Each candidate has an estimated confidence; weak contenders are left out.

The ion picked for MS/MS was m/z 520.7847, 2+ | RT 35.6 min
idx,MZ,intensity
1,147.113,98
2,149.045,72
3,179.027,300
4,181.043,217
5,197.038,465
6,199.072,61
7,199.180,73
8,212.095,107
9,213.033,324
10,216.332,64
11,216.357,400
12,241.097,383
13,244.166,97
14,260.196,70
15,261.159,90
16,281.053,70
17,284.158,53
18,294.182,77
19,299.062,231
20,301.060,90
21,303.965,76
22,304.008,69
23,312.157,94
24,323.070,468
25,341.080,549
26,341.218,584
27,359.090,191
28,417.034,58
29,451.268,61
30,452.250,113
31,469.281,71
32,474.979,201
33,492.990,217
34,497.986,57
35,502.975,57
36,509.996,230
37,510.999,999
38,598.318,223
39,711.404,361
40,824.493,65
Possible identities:
  ESILEQPPK - 0.99
PTMs: none
Formula: C46H77N11O16
Calculated mass: 1039.5550 Da
Mass error: -0.1 ppm
Matched intensity: 23%
Bonds covered: 7 of 8
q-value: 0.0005
Protein match: G protein-coupled receptor kinase (grk1a, Q1XHM0)
Ion assignments: y1 = 147.113; b2-H2O = 199.072; y2 = 244.166; b3-H2O = 312.157; y3 = 341.218; y4-H2O = 451.268; y4-NH3 = 452.250; y4 = 469.281; y5 = 598.318; y6 = 711.404; y7 = 824.493

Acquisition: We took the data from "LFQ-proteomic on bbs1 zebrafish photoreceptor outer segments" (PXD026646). The sample was taken from Danio rerio. Experimental condition: material: photoreceptor outer segments (retina); genotype: wild type sibling; time: adult, 5 months; extract: sucrose gradient enriched outer segments. Enzymatic digestion was performed using trypsin. The instrument in this experiment was Q Exactive HF; ions were fragmented by HCD.